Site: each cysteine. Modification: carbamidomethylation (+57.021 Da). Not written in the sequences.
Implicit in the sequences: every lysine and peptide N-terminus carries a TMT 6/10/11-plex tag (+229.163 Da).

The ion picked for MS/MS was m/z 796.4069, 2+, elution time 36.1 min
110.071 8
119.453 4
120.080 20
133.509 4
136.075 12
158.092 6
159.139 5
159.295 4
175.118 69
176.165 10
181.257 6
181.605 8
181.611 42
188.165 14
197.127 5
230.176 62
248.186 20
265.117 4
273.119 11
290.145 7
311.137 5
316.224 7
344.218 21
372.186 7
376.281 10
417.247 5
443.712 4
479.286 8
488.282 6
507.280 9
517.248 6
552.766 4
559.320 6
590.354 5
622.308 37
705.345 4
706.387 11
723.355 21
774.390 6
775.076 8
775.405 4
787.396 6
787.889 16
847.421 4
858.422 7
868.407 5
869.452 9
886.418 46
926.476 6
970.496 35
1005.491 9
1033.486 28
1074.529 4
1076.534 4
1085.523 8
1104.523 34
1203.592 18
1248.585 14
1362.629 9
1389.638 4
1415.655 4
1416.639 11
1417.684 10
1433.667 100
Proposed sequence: NYDTYFAVVDR
Match probability: 99%
Mass error: +7.0 ppm; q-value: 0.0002; Source protein: Cyclopropane-fatty-acyl-phospholipid synthase (cfa, P0A9H7); Position in protein: 245-255; Species: Escherichia coli; Residues whose order the peaks leave open: none
Matched peaks: 175.118 = y1; 290.145 = y2; 488.282 = y4; 559.320 = y5; 706.387 = y6; 869.452 = y7; 970.496 = y8; 1085.523 = y9; 1248.585 = y10; 344.218 = b1; 507.280 = b2; 622.308 = b3; 723.355 = b4; 886.418 = b5; 1033.486 = b6; 1104.523 = b7; 1203.592 = b8; 1417.684 = b10; 158.092 = y1-NH3; 273.119 = y2-NH3; 372.186 = y3-NH3; 705.345 = b4-H2O; 868.407 = b5-H2O; 316.224 = a1; 479.286 = a2; 858.422 = a5; 1005.491 = a6; 787.396 = precursor-H2O 2+; 787.889 = precursor-NH3 2+; 265.117 = internal-TY; 311.137 = internal-YF; 417.247 = internal-FAVV; 120.080 = Imm-F; 136.075 = Imm-Y

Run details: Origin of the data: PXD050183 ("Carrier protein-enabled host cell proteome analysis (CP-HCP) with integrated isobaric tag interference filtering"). Taxonomy: Escherichia coli. Recorded for this sample: strain: DH5-alpha; material: cell lysate digest; medium: LB broth. The peptides come from proteins digested with trypsin. Fragment spectra were generated by HCD and measured on Orbitrap Fusion.